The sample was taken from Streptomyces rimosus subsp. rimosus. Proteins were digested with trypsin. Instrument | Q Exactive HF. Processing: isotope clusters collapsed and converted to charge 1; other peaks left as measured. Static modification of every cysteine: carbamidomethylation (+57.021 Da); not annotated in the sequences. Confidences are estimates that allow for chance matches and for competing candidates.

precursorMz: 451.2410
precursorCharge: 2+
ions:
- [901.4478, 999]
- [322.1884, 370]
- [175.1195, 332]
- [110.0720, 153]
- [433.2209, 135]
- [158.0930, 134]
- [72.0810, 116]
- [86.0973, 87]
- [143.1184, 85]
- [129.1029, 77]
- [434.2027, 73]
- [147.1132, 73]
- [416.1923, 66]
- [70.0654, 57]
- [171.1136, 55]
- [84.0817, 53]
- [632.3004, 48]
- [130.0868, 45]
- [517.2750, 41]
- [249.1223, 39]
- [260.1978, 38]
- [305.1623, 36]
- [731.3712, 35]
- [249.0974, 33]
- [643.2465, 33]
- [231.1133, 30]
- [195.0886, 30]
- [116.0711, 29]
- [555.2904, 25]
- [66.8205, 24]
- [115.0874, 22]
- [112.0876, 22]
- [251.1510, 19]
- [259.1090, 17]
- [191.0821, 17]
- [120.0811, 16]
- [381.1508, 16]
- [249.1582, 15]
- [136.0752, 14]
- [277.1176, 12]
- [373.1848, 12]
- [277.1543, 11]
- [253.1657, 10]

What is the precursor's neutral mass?
900.467 Da, obtained as 2 × (m/z − 1.00728).

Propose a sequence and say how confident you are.
AVVDAVGDR 98%

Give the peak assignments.
m/z 175.1195: y1
m/z 517.2750: y5
m/z 632.3004: y6
m/z 731.3712: y7
m/z 171.1136: b2
m/z 158.0930: y1-NH3
m/z 143.1184: a2
m/z 72.0810: Imm-V
m/z 112.0876: Imm-R-NH3